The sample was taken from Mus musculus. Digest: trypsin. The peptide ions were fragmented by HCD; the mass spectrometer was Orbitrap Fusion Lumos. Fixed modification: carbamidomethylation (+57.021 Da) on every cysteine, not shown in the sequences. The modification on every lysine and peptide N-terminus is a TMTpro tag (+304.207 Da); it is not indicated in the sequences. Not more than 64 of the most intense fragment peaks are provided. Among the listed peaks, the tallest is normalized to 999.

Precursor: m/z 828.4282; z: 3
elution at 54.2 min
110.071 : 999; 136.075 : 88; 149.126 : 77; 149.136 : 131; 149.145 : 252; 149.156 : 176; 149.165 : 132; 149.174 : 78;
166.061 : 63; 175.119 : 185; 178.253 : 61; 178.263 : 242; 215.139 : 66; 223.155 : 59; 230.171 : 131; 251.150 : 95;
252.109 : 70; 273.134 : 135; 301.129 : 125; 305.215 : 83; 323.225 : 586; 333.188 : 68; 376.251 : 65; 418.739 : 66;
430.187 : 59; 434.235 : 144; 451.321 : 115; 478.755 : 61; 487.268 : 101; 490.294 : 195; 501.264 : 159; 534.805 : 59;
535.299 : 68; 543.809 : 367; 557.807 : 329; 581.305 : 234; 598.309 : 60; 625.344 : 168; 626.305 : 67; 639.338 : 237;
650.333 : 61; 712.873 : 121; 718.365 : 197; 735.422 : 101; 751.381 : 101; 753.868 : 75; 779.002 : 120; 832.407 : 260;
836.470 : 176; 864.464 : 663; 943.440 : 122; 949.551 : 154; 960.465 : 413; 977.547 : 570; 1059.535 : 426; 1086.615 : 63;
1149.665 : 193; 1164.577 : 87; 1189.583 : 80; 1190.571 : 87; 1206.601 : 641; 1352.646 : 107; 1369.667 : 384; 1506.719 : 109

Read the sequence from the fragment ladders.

Converting the precursor at m/z 828.4282 (3+) to neutral mass gives 2482.263 Da.

y series, C-terminal residue first, counted from water plus a proton (19.018):
y1 175.119: +156.101 = R
y3 333.188: +158.069 = a gap that fits A + S, or G + T (order open)
y4 434.235: +101.047 = T
y5 581.305: +147.070 = F
y6 718.365: +137.060 = H
y7 832.407: +114.042 = N
y8 960.465: +128.058 = Q
y9 1059.535: +99.070 = V
y10 1206.601: +147.066 = F
y11 1369.667: +163.066 = Y
y12 1506.719: +137.052 = H
MH+ exceeds the last y ion by 976.55, corresponding to a stretch that the mass alone does not identify

b fragments, read from the N-terminus, starting with one proton (1.007):
b? 735.422: +734.415 = a stretch that the mass alone does not identify
b? 864.464: +129.042 = E
b? 977.547: +113.083 = L/I

Putting the steps together: (734.415 Da)ELHYFVQNHFT(158.069 Da)R. This is not a full sequence. L = Leu or Ile.

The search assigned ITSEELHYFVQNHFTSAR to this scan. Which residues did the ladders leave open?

[TMTpro]-ITSE weighs 734.414, for the gap of 734.415.
SA weighs 158.069, for the gap of 158.069.
Total: 2482.257 Da calculated, 2482.263 Da from the precursor.

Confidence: 0.99
Peaks accounted for:
110.071 → imm(H)
136.075 → imm(Y)
175.119 → y1
223.155 → internal-LH-CO
251.150 → internal-LH
252.109 → internal-NH
273.134 → internal-HY-CO
301.129 → internal-HY
305.215 → intact tag
333.188 → y3
434.235 → y4
557.807 → b7 2+
581.305 → y5
639.338 → b8 2+
712.873 → b9 2+
718.365 → y6
735.422 → b4
753.868 → y12 2+
832.407 → y7
836.470 → a5
864.464 → b5
943.440 → y8-NH3
949.551 → a6
960.465 → y8
977.547 → b6
1059.535 → y9
1189.583 → y10-NH3
1206.601 → y10
1352.646 → y11-NH3
1369.667 → y11
1506.719 → y12